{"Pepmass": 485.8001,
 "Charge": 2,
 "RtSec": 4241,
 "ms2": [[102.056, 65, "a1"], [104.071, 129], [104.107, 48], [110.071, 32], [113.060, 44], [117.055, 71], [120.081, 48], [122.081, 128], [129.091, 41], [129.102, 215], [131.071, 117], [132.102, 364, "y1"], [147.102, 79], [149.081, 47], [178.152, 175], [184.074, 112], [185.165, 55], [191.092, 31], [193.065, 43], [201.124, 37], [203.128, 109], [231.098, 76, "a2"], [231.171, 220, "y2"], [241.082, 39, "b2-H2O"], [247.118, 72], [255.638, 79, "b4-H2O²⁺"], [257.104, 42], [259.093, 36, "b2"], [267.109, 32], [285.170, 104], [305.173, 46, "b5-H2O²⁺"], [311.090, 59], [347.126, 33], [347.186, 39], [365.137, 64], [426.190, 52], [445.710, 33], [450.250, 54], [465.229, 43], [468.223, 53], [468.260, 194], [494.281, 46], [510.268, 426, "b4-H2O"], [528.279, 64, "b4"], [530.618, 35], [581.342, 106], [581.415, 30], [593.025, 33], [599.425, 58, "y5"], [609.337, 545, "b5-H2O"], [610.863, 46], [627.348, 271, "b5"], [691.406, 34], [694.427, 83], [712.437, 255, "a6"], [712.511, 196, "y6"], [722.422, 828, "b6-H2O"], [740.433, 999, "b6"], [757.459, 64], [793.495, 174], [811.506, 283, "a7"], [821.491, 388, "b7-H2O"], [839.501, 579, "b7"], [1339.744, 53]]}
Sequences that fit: {"EEIRVLVL": "99%"}
Modifications: none
Mass error: -0.2 ppm
Matched intensity: 65%
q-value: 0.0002
Source protein: Probable ATP-dependent RNA helicase DDX60-like (DDX60L, Q5H9U9)
Protein's organism: Homo sapiens
Neutral mass: 969.586 Da
Order not fixed by the main ion series: none

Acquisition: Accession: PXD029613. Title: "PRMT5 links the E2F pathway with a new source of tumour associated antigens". This one is from Homo sapiens. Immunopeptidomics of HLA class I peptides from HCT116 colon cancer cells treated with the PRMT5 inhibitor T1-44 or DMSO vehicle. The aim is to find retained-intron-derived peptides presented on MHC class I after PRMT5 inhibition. There was no protease digestion in this experiment. Spectra were acquired on Orbitrap Fusion Lumos.